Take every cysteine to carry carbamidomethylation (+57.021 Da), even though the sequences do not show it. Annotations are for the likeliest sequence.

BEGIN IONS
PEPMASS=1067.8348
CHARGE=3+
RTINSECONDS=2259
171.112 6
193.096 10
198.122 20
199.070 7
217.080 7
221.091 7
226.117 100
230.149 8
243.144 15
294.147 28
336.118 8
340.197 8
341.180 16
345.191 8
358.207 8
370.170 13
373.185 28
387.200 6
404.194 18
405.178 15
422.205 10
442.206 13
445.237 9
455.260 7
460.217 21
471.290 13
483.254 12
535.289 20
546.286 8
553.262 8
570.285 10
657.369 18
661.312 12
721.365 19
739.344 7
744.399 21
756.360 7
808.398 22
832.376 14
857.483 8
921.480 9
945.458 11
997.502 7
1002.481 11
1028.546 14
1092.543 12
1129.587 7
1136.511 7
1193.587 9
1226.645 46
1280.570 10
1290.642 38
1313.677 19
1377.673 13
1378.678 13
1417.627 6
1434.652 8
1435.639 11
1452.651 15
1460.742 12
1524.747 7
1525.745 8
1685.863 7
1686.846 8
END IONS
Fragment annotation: y2-CH4SO = 230.149 | y2 = 294.147 | int. GYD = 336.118 | y3-CH4SO = 358.207 | int. PTGN = 370.170 | int. PQF = 373.185 | int. LSW = 387.200 | y3-H2O = 404.194 | y3-NH3 = 405.178 | y3 = 422.205 | b4 = 445.237 | int. PQFS = 460.217 | y4-CH4SO = 471.290 | int. PTGNL = 483.254 | y4 = 535.289 | b5 = 546.286 | int. PTGNLS = 570.285 | y5-CH4SO = 657.369 | b6 = 661.312 | y5 = 721.365 | y6-CH4SO = 744.399 | y6 = 808.398 | b8 = 832.376 | y7-CH4SO = 857.483 | y7 = 921.480 | b9 = 945.458 | b10 = 1002.481 | y9-CH4SO = 1028.546 | y9 = 1092.543 | y10-CH4SO = 1129.587 | y10 = 1193.587 | y11-CH4SO = 1226.645 | b12 = 1280.570 | y11 = 1290.642 | y12-CH4SO = 1313.677 | y12 = 1377.673 | y12 M+1 = 1378.678 | b14-H2O = 1434.652 | b14 = 1452.651 | y13-CH4SO = 1460.742 | y13 = 1524.747 | y13 M+1 = 1525.745 | y15-CH4SO = 1685.863
Leading candidate: TTNKTDGNLGYDTAPQFSPTGNLSWLQM[+15.9949]K
How sure: 99%
Modifications: oxidation on M28
Molecular formula: C139H213N37O48S
Monoisotopic mass: 3200.5084 Da
Protein: Peptidase S9, prolyl oligopeptidase active site domain protein (Fjoh_0636, A5FM97)
Protein positions: 214-242
Organism: Flavobacterium johnsoniae
Neutral mass: 3200.483 Da
Order not fixed by the main ion series: T1-K4, G7-N8, Y11-D12, T13-A14, P15-Q16, G21-N22, M28-K29

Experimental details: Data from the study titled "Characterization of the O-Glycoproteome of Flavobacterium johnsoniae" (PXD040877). Sample origin: Flavobacterium johnsoniae UW101. Sample details: strain: UW101; material: soluble fraction; extract: SDS-PAGE gel bands, trypsin digest. Proteolysis was carried out with trypsin. Recorded on Orbitrap Fusion Lumos.